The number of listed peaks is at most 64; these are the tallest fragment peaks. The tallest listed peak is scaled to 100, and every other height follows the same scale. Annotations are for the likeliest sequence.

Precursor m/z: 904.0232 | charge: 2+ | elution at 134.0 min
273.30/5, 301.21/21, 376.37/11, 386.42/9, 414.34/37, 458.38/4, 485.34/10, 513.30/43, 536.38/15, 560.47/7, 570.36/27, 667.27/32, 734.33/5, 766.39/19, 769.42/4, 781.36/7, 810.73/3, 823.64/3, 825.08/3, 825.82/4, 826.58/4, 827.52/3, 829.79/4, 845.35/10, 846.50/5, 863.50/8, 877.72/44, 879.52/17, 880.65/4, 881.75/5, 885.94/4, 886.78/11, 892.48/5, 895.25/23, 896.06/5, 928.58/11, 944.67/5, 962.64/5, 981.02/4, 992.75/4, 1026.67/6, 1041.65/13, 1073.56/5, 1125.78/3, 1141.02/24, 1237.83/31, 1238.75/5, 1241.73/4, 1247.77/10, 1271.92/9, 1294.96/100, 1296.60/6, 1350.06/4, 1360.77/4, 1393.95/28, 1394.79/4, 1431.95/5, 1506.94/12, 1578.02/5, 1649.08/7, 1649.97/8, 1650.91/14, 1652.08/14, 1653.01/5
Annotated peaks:
376.37 y1 +K[TMT6plex]
536.38 y2 +C[Carbamidomethyl]
667.27 y3 +M
766.39 y4 +V
879.52 y5 +L
1026.67 y6 +F
1237.83 y8 +PN
1294.96 y9 +G
1393.95 y10 +V
1506.94 y11 +L
301.21 b1 +[TMT6plex]-A
414.34 b2 +L
513.30 b3 +V
570.36 b4 +G
781.36 b6 +PN
928.58 b7 +F
1041.65 b8 +L
1271.92 b10 +VM
1431.95 b11 +C[Carbamidomethyl]
273.30 a1
386.42 a2
485.34 a3
895.25 p-H2O++
880.65 y5 isotope
1238.75 y8 isotope
1394.79 y10 isotope
Best match: [TMT6plex]-ALVGPNFLVMC[Carbamidomethyl]K[TMT6plex]
Assignment confidence: 0.99
Elemental formula: C77[13C]8H141N17[15N]2O19S2 | Precursor error: +0.9 ppm | Share of listed intensity explained: 65% | Backbone bonds with an ion: 10 of 11 | Observed mass: 1806.032 Da

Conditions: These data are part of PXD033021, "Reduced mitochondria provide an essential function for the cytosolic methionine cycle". The analysed material came from Paratrimastix pyriformis. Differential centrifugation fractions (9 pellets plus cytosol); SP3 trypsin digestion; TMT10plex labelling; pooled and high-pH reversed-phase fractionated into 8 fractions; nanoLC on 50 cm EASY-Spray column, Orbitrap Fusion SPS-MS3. Enzymatic digestion was performed using trypsin. Run on Orbitrap Fusion, fragmented with CID. Fragment tolerance: 0.5 m/z.